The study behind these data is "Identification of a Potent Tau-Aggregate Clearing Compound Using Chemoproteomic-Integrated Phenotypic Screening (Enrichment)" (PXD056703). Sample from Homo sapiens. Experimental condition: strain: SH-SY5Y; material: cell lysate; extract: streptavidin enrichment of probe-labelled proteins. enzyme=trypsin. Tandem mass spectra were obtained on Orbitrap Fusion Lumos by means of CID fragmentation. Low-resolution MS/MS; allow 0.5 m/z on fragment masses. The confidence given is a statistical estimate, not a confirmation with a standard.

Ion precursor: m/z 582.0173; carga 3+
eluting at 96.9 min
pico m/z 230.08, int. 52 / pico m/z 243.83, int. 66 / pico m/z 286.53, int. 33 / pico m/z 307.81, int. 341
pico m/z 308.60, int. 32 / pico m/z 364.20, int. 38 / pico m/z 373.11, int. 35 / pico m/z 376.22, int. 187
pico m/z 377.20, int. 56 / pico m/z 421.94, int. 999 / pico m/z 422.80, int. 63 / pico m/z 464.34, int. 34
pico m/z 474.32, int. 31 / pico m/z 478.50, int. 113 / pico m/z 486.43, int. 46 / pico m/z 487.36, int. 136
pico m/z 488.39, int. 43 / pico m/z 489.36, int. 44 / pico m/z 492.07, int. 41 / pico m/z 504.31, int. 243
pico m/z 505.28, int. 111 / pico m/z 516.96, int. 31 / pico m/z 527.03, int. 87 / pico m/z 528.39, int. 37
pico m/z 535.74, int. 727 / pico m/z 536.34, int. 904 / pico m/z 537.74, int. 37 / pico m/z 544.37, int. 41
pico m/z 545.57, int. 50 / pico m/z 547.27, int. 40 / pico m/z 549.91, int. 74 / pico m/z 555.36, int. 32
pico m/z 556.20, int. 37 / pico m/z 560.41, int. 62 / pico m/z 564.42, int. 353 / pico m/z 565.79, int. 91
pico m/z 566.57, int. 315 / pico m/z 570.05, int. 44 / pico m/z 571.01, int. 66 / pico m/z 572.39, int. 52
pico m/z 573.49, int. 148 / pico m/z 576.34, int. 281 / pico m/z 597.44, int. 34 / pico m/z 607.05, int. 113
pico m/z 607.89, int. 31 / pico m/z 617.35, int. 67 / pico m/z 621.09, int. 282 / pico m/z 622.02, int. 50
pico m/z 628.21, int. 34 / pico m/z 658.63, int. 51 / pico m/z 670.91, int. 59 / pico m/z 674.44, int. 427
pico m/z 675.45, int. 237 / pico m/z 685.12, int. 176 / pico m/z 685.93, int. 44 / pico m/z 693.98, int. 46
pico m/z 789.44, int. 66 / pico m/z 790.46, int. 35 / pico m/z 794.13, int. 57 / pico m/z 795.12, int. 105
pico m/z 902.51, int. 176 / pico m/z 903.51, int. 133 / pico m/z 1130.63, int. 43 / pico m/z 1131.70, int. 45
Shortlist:
1. [TMT6plex]-RLDLDIDGLQK[TMT6plex] (prob. 99%)
Chemical formula: C71[13C]8H136N18[15N]2O23; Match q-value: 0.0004; Observed mass: 1743.030 Da; Order not shown by the fragments: R1-D3
Fragment matches:
b5++: 421.94
b7++: 535.74
y4: 674.44
b8++: 564.42
b3++: 307.81
b9++: 621.09
p-H2O+++: 576.34
y2: 504.31
y4 isotope: 675.45
y1: 376.22
b10++: 685.12
y6: 902.51
y2-NH3: 487.36
b6++: 478.50
y2 isotope: 505.28
y8++: 565.79
b7-H2O++: 527.03
y3: 617.35
y5: 789.44
y1 isotope: 377.20
y8: 1130.63
y2-NH3 isotope: 488.39
b4++: 364.20
y5 isotope: 790.46